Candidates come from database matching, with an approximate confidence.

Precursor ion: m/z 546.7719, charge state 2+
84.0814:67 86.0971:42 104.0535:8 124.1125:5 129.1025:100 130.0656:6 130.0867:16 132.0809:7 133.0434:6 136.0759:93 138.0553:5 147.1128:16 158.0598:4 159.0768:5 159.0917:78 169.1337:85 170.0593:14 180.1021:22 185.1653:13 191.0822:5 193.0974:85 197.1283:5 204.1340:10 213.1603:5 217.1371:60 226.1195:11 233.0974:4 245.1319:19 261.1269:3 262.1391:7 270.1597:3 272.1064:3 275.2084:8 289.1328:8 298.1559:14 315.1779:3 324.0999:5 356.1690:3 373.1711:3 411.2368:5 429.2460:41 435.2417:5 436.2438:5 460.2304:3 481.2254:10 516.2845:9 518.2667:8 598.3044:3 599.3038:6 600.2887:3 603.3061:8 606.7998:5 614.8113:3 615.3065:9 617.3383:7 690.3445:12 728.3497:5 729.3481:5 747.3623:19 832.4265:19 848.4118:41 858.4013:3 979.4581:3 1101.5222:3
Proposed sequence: LMTGSSSPQGK (0.99)
Formula: C44H77N13O17S
Monoisotopic mass: 1091.5281 Da
Mass error: +1.0 ppm
Backbone bonds with an ion: 9 of 10
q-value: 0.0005
Source protein: Uncharacterized protein (DPMN_121836, A0A9D4GNJ1)
Peak identities: 84.0814 (imm. K-NH3), 86.0971 (imm. L/I), 104.0535 (imm. M), 129.1025 (y(1)-H2O), 130.0867 (y(1)-NH3), 147.1128 (y(1)), 204.1340 (y(2)), 217.1371 (a(2)), 245.1319 (b(2)), 411.2368 (y(4)-H2O), 429.2460 (y(4)), 481.2254 (y(10)-H2O++), 516.2845 (y(5)), 603.3061 (y(6)), 690.3445 (y(7)), 729.3481 (y(8)-H2O), 747.3623 (y(8)), 848.4118 (y(9)), 979.4581 (y(10))

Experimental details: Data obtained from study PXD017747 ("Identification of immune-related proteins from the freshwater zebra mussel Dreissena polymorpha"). The specimen is from Dreissena polymorpha. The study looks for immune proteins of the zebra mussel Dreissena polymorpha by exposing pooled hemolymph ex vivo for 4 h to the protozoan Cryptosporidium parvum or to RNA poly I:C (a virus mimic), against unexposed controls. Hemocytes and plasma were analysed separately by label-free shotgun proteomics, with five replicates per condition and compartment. The sample was digested using trypsin. Tandem mass spectra were obtained on Q Exactive HF.